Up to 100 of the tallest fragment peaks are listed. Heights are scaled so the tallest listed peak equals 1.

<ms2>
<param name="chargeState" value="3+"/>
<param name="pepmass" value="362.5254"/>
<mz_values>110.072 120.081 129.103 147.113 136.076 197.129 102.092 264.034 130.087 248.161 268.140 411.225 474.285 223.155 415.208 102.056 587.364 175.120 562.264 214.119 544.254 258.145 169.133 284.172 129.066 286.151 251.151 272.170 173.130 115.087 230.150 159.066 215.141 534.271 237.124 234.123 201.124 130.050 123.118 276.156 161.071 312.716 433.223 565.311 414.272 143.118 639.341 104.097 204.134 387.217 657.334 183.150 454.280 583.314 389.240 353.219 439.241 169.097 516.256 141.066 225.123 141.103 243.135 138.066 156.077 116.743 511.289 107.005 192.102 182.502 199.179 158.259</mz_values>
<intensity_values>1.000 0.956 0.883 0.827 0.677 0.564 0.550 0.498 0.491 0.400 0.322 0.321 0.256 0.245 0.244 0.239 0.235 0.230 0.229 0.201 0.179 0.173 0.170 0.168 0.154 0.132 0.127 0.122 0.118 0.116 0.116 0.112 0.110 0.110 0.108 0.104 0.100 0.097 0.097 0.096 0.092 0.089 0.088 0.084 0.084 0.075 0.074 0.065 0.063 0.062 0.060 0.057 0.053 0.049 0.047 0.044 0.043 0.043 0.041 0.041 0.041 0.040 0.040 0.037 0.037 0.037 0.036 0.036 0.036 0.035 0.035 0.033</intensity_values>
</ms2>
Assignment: ERFELYTK
Assignment confidence: very strong
Other possibilities: none in contention
Modified residues: none; Chemical formula: C50H76N12O15; Share of listed intensity explained: 46%; Backbone bonds with an ion: 6 of 7; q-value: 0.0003; Protein: Uncharacterized protein YpiP (ypiP, P54171); Location: 52-59; Observed mass: 1084.554 Da; Residues whose order the peaks leave open: E1-R2
Peak identities: 120.081 imm F; 129.103 y1-H2O; 147.113 y1; 136.076 imm Y; 130.087 y1-NH3; 248.161 y2; 268.140 b2-H2O; 411.225 y3; 415.208 b3-H2O; 102.056 a1; 562.264 b4; 544.254 b4-H2O; 286.151 b2; 230.150 y2-H2O; 534.271 a4; 433.223 b3; 657.334 b5-H2O

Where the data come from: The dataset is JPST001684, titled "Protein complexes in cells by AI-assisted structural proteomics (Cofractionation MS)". Species sampled: Bacillus subtilis subsp. subtilis str. 168. The sample: strain: 168. The peptides result from digestion with trypsin. The instrument was Q Exactive.